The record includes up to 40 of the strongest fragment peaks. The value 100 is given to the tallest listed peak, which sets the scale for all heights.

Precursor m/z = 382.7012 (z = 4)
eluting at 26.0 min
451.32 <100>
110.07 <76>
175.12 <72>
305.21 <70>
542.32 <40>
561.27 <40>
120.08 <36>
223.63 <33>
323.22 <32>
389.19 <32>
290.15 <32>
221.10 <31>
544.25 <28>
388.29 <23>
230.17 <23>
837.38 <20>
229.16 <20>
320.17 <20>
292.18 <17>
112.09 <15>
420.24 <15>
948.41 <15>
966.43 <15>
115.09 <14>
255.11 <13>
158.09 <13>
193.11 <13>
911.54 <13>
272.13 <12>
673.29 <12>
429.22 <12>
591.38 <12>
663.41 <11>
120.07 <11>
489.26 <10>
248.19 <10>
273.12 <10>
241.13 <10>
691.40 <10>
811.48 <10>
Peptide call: (tmtpro)-TREFEDRDR, probability 0.99
Formula: C57[13C]7H103N19[15N]2O22 | Calculated mass: 1526.7762 Da | Mass error: -0.3 ppm | Explained intensity: 46% | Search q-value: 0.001
Labelled peaks: 175.12 y1, 290.15 y2, 223.63 y3++, 561.27 y4, 837.38 y6, 966.43 y7, 691.40 b3, 158.09 y1-NH3, 272.13 y2-H2O, 273.12 y2-NH3, 429.22 y3-NH3, 544.25 y4-NH3, 673.29 y5-NH3, 948.41 y7-H2O, 663.41 a3, 112.09 Imm-R-NH3, 120.08 Imm-F, 305.21 cleaved tag

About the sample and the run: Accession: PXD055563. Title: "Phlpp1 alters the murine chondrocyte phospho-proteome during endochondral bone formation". Source organism: Mus musculus. The sample: material: chondrocytes; extract: total protein (unenriched); fraction: 11. The enzyme used for digestion was trypsin. What were the spectra measured on? Orbitrap Fusion Lumos.